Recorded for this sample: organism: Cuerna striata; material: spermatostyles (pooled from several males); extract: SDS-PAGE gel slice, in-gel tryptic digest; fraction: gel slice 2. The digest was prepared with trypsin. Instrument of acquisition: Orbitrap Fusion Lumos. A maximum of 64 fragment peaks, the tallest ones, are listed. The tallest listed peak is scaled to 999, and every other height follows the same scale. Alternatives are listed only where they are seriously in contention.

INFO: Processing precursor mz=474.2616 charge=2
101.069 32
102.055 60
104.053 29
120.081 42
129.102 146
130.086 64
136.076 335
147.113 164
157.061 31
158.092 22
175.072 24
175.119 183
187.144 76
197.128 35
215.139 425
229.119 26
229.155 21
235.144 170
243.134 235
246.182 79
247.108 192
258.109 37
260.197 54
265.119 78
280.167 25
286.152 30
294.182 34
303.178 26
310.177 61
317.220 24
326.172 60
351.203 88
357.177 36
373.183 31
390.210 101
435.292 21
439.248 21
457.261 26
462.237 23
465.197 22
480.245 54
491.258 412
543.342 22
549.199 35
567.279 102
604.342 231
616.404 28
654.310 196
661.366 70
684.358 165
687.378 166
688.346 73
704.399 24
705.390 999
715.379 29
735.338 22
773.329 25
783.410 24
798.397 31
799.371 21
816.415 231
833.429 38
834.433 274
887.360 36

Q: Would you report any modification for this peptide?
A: No modification to report.

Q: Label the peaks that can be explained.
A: 175.12 y1, 303.18 y2, 390.21 y3, 491.26 y4, 604.34 y5, 705.39 y6, 834.43 y7, 243.13 b2, 457.26 b4, 158.09 y1-17, 286.15 y2-17, 373.18 y3-17, 687.38 y6-18, 816.42 y7-18, 326.17 b3-18, 215.14 a2, 102.06 Imm-E

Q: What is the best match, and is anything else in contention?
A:
#1 LETLTSQR (prob. 99%)

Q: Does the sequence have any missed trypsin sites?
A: Zero missed sites.

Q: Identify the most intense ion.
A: m/z 705.390 = y6; the last 6 residues (TLTSQR), charge 1+.

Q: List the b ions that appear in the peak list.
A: b2 and b4.

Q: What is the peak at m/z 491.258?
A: The annotation at m/z 491.258 is y4, which stands for the last 4 residues (TSQR), charge 1+.